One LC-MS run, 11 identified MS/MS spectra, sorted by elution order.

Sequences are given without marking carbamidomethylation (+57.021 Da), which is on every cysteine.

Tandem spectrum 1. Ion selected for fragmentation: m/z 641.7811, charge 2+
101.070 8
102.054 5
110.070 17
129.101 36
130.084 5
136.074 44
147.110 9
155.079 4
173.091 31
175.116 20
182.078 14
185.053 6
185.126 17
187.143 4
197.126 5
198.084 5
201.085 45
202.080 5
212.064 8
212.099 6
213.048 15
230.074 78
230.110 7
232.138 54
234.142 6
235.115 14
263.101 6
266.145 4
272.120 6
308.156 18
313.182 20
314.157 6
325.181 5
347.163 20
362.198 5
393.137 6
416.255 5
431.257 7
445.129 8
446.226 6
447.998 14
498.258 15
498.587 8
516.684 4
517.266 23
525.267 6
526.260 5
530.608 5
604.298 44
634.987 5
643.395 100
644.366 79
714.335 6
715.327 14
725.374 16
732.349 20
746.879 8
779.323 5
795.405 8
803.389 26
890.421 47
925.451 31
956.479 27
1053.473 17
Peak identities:
175.12,y1
232.14,y2
347.16,y3
446.23,y4
517.27,y5
604.30,y6
732.35,y7
803.39,y8
890.42,y9
1053.47,y10
230.07,b2
393.14,b3
715.33,y7-NH3
212.06,b2-H2O
213.05,b2-NH3
202.08,a2
272.12,internal-VDG
101.07,imm(Q)
136.07,imm(Y)
Putative IDs:
1. DNYSAQSAVDGR (99%)

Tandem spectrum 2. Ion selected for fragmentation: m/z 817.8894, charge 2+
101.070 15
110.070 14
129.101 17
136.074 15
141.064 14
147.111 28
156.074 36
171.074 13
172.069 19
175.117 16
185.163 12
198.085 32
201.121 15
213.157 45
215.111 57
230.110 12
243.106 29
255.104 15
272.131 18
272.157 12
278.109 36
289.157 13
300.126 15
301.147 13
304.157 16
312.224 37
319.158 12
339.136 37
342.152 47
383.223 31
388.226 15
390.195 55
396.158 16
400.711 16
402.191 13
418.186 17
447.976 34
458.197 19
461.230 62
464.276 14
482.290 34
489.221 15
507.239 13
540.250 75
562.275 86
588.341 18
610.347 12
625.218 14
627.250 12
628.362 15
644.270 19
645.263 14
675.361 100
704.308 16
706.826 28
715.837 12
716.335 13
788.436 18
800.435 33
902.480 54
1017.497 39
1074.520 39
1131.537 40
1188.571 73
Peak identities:
147.11,y1
390.20,y3
461.23,y4
562.28,y5
675.36,y6
788.44,y7
902.48,y9
1017.50,y10
1074.52,y11
1131.54,y12
1188.57,y13
715.84,y17^2
129.10,y1-H2O
706.83,y17-H2O^2
172.07,internal-GGG
243.11,internal-GGGA
716.34,y17^2 isotope
Putative IDs:
1. GFGGGAGGGDGGILTANEK (90%)

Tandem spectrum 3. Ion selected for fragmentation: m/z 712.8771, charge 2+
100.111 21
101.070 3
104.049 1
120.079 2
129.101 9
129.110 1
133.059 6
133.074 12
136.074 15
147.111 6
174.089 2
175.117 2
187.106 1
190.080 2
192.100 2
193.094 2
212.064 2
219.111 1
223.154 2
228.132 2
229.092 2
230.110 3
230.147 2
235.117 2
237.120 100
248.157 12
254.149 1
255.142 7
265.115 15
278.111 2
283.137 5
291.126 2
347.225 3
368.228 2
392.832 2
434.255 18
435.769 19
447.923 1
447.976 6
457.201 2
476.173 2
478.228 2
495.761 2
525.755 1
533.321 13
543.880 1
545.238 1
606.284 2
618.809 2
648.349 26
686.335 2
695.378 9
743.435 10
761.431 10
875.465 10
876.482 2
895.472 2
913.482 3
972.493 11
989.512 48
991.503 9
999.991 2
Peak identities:
147.11,y1
248.16,y2
347.23,y3
434.26,y4
533.32,y5
648.35,y6
761.43,y7
875.47,y8
989.51,y9
129.10,y1-H2O
230.15,y2-H2O
972.49,y9-NH3
255.14,b2-H2O
187.11,internal-VS
228.13,internal-NL
229.09,internal-NN
237.12,internal-TY-CO
265.12,internal-TY
278.11,internal-YN
457.20,internal-NNLD
136.07,imm(Y)
Putative IDs:
1. (carb)-KTYNNLDVSVTK (85%)
2. something else (15%)

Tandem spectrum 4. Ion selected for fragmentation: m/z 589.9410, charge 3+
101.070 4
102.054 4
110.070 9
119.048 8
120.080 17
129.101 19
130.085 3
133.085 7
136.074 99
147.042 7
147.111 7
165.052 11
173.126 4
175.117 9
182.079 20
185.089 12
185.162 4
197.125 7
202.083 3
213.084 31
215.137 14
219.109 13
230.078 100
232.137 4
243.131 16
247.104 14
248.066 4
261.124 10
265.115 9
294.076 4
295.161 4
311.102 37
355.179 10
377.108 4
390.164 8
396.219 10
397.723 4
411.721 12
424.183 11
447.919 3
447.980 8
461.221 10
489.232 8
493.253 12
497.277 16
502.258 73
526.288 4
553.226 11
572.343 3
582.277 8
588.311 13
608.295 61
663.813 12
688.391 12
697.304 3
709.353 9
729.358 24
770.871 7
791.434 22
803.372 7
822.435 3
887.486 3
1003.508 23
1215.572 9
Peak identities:
182.08,y1
295.16,y2
791.43,y6
396.22,y6^2
1003.51,y8
502.26,y8^2
608.30,y10^2
729.36,y12^2
311.10,b2
424.18,b3
553.23,b4
489.23,y4-H2O
493.25,y8-H2O^2
663.81,y11-H2O^2
247.10,b2-CH4SO
185.09,internal-PD-CO
213.08,internal-PD
215.14,internal-LE-CO
243.13,internal-LE
261.12,internal-M(ox)L
390.16,internal-M(ox)LE
497.28,internal-PDKR
709.35,internal-PDPDKR
102.05,imm(E)
136.07,imm(Y)
Putative IDs:
1. YM(ox)LEPDPDKRPDIY (99%)

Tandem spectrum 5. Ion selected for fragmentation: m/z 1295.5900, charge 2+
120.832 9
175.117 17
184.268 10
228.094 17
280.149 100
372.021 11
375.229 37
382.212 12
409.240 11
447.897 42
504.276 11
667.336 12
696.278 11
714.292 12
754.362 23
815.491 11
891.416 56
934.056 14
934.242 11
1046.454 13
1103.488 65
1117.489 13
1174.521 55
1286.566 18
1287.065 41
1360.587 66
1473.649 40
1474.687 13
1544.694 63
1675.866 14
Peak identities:
175.12,y1
375.23,y3
504.28,y4
667.34,y5
754.36,y6
891.42,y7
1103.49,y9
1174.52,y10
1360.59,y12
1544.69,y14
1046.45,b11
1117.49,b12
1286.57,precursor-H2O^2
1287.07,precursor-NH3^2
Putative IDs:
1. (carb)-GSSAQEEASGVALGEAPDHSYESLR (90%)

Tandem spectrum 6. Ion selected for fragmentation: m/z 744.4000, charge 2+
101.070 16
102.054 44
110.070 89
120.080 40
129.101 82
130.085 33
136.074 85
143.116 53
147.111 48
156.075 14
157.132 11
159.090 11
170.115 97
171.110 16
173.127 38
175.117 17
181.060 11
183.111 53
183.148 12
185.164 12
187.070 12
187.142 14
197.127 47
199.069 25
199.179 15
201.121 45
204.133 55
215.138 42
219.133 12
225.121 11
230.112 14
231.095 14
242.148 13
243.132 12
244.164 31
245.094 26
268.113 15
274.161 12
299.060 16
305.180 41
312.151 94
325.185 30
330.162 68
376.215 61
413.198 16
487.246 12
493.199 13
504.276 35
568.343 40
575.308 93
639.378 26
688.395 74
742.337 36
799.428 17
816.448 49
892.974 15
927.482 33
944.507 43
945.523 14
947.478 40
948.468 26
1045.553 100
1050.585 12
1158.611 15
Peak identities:
147.11,y1
204.13,y2
305.18,y3
376.22,y4
504.28,y5
575.31,y6
688.40,y7
816.45,y8
944.51,y9
1045.55,y10
201.12,b2
330.16,b3
129.10,y1-H2O
130.09,y1-NH3
487.25,y5-NH3
799.43,y8-NH3
927.48,y9-NH3
183.11,b2-H2O
312.15,b3-H2O
173.13,a2
187.14,internal-LT-CO
197.13,internal-LT-H2O
215.14,internal-LT
225.12,internal-EL-H2O
230.11,internal-TQ
242.15,internal-QL
243.13,internal-EL
101.07,imm(Q)
102.05,imm(E)
Putative IDs:
1. LSELTQQLAQATGK (99%)

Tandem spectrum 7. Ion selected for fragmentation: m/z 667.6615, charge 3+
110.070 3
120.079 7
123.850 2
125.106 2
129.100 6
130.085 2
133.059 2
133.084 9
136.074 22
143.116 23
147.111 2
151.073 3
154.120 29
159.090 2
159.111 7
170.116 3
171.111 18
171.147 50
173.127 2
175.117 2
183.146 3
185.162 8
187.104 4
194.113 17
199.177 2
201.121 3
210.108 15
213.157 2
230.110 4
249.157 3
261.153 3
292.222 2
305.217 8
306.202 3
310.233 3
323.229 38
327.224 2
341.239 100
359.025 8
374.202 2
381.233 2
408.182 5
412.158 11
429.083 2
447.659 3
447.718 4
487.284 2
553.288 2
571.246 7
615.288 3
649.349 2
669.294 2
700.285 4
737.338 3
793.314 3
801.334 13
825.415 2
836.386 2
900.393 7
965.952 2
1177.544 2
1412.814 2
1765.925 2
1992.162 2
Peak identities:
147.11,y1
261.15,y2
408.18,y3
571.25,y4
700.29,y5
801.33,y6
900.39,y7
171.11,b2
615.29,b6
825.42,b8
129.10,y1-H2O
130.09,y1-NH3
737.34,y6-CH4SO
143.12,a2
136.07,imm(Y)
Putative IDs:
1. AVVSEEPIYIVTEYM(ox)NK (90%)

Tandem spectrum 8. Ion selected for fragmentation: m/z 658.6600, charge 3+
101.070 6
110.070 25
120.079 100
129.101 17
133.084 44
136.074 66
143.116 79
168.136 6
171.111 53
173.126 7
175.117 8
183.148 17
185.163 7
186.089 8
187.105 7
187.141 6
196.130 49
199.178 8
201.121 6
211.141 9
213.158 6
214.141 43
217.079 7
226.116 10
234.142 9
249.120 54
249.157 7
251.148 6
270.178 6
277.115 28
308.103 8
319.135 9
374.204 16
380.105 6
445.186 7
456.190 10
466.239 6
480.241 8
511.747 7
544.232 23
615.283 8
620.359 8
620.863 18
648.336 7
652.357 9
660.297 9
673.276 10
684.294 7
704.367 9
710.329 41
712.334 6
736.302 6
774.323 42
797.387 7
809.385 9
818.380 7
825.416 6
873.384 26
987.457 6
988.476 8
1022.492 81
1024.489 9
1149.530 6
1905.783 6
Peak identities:
234.14,y2
544.23,y4
673.28,y5
774.32,y6
873.38,y7
1149.53,y9
809.39,y13^2
171.11,b2
270.18,b3
825.42,b8
988.48,b9
129.10,y1-H2O
480.24,y4-CH4SO
710.33,y6-CH4SO
143.12,a2
374.20,internal-PIY
445.19,internal-VSEE
136.07,imm(Y)
Putative IDs:
1. AVVSEEPIYIVTEYM(ox)SK (90%)

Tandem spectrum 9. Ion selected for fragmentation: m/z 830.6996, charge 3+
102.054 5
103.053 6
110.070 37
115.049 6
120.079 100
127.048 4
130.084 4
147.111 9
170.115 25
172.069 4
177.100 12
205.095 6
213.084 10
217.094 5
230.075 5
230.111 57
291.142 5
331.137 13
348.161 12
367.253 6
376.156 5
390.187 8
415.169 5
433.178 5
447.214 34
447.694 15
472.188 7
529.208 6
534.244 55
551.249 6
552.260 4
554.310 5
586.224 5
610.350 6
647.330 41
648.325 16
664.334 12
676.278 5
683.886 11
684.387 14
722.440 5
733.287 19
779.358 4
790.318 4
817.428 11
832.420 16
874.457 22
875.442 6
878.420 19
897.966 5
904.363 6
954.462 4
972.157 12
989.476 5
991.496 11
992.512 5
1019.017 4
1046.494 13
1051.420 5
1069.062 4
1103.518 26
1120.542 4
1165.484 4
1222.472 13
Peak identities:
147.11,y1
390.19,y3
447.21,y4
534.24,y5
647.33,y6
817.43,y8
874.46,y9
989.48,y10
1046.49,y11
1103.52,y12
552.26,y12^2
115.05,b2
172.07,b3
376.16,b5
433.18,b6
130.08,y1-NH3
415.17,b6-H2O
472.19,b7-H2O
529.21,b8-H2O
586.22,b9-H2O
733.29,b10-H2O
790.32,b11-H2O
904.36,b13-H2O
1051.42,b14-H2O
1222.47,b17-H2O
348.16,a5
177.10,internal-GF-CO
205.10,internal-GF
230.08,internal-GGD
102.05,imm(E)
120.08,imm(F)
Putative IDs:
1. GGGGFGGGGFGGGFGGGFGGDGGLLSGNEK (90%)

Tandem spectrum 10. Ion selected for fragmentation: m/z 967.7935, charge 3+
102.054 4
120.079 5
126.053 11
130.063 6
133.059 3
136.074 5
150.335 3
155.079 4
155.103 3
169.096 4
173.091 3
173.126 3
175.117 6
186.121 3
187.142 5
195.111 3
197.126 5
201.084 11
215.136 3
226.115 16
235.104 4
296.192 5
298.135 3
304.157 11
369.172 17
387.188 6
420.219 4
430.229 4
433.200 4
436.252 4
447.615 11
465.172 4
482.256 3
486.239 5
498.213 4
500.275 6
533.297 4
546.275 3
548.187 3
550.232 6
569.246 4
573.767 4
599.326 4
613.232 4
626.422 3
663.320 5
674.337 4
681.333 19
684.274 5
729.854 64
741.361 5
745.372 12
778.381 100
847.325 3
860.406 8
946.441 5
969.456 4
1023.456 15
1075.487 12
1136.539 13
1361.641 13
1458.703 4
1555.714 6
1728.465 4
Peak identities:
175.12,y1
304.16,y2
433.20,y3
546.28,y4
674.34,y5
745.37,y6
860.41,y7
1023.46,y8
1136.54,y9
1361.64,y11
681.33,y11^2
1458.70,y12
729.85,y12^2
778.38,y13^2
215.14,b2
500.28,b4
946.44,b8
1075.49,b9
969.46,y17-H2O^2
197.13,b2-H2O
296.19,b3-H2O
187.14,a2
169.10,internal-PA
173.09,internal-AE-CO
195.11,internal-PP
201.08,internal-AE
226.12,internal-PQ
298.14,internal-PAE
369.17,internal-PAEA
420.22,internal-PPPQ
436.25,internal-PPQI
465.17,internal-WYD
498.21,internal-PAEAE
533.30,internal-PPPQI
569.25,internal-PAEAEA
102.05,imm(E)
136.07,imm(Y)
Putative IDs:
1. ITVWYDPAEAEAPPPQIYDAQLEER (99%)

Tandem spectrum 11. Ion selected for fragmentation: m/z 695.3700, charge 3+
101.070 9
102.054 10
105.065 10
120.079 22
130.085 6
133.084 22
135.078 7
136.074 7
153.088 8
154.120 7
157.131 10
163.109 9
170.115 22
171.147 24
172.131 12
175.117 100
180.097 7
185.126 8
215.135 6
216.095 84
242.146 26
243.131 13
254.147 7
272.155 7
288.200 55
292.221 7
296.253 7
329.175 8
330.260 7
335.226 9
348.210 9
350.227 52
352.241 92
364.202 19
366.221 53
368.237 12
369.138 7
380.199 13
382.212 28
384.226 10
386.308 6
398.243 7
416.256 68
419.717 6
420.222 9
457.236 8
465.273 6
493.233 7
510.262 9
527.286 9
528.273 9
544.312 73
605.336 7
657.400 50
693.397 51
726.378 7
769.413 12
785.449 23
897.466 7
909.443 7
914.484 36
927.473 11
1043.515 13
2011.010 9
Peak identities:
175.12,y1
288.20,y2
416.26,y3
544.31,y4
657.40,y5
785.45,y6
914.48,y7
216.10,b2
329.18,b3
457.24,b4
528.27,b5
769.41,b7
927.47,b9
398.24,y3-H2O
527.29,y4-NH3
897.47,y7-NH3
510.26,b5-H2O
157.13,internal-AL-CO
185.13,internal-AL
215.14,internal-LE-CO
242.15,internal-QI
243.13,internal-LE
254.15,internal-ISA-H2O
272.16,internal-ISA
101.07,imm(Q)
102.05,imm(E)
Putative IDs:
1. SQIQAQISALEEQLQQIR picked at isotope +1 (90%)

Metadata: organism=Homo sapiens. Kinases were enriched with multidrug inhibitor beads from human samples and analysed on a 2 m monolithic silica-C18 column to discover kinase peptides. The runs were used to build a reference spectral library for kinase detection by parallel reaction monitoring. Sample details: extract: multidrug inhibitor bead kinase enrichment; method: 2 m monolithic silica-C18 column, Q Exactive. The spectra were recorded with HCD fragmentation.